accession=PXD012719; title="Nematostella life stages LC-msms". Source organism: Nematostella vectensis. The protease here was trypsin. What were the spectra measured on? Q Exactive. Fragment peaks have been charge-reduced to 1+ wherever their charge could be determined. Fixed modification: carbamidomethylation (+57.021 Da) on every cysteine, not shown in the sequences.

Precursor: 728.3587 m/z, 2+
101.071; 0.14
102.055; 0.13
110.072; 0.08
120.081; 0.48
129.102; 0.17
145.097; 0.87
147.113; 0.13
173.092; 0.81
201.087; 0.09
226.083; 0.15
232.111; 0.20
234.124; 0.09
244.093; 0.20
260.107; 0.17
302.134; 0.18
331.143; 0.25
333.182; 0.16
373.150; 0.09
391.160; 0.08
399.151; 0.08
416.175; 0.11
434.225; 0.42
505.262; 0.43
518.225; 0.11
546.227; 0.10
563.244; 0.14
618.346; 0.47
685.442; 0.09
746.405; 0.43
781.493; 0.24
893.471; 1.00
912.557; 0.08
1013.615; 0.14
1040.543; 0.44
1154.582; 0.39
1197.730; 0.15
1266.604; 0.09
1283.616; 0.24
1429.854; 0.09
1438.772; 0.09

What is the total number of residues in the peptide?
Residue count: 13.

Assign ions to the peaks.
147.113 → y1
434.225 → y4
505.262 → y5
618.346 → y6
746.405 → y7
893.471 → y8
1040.543 → y9
1154.582 → y10
1283.616 → y11
173.092 → b2
302.134 → b3
416.175 → b4
563.244 → b5
129.102 → y1-H2O
1266.604 → y11-NH3
399.151 → b4-NH3
145.097 → a2
201.087 → internal-AE
226.083 → internal-EN-H2O
244.093 → internal-EN
373.150 → internal-ENF-H2O
391.160 → internal-ENF
101.071 → Imm-Q
102.055 → Imm-E
120.081 → Imm-F

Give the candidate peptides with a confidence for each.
{"TAENFFQLATGEK": "99%"}

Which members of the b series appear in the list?
b2, b3, b4 and b5.